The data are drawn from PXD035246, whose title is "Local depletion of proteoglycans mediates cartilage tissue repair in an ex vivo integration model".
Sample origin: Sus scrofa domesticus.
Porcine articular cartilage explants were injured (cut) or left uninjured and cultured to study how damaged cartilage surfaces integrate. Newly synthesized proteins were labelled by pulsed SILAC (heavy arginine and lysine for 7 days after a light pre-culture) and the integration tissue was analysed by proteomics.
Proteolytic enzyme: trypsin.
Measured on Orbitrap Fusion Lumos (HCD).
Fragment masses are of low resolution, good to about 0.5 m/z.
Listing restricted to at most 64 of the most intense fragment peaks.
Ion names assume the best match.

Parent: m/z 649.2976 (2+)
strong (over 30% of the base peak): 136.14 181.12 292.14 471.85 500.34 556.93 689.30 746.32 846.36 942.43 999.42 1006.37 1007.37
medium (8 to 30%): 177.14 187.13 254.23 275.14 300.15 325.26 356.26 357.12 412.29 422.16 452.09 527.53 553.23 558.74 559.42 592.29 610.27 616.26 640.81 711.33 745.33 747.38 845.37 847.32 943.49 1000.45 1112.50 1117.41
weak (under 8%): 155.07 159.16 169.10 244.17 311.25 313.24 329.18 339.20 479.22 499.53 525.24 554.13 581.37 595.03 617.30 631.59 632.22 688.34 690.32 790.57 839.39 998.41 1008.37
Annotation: 313.24 y(2), 412.29 y(3), 616.26 y(5), 745.33 y(6), 846.36 y(7), 1006.37 y(8), 292.14 b(2), 452.09 b(3), 553.23 b(4), 1117.41 y(9)-NH3, 558.74 y(9)-H2O²⁺, 275.14 b(2)-NH3, 525.24 a(4), 554.13 b(4)+i, 617.30 y(5)+i, 847.32 y(7)+i, 1007.37 y(8)+i
Candidate peptides:
  YQC[Carbamidomethyl]TEGFVQR[Label:13C(6)15N(4)] (confidence 0.99)
Modifications: carbamidomethylation on C3 and a heavy SILAC label on R10
Calculated mass: 1296.5796 Da
Precursor mass error: +0.8 ppm
Matched intensity: 31%
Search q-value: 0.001
Stretches of unproven order: Y1-Q2, G6-F7, Q9-R10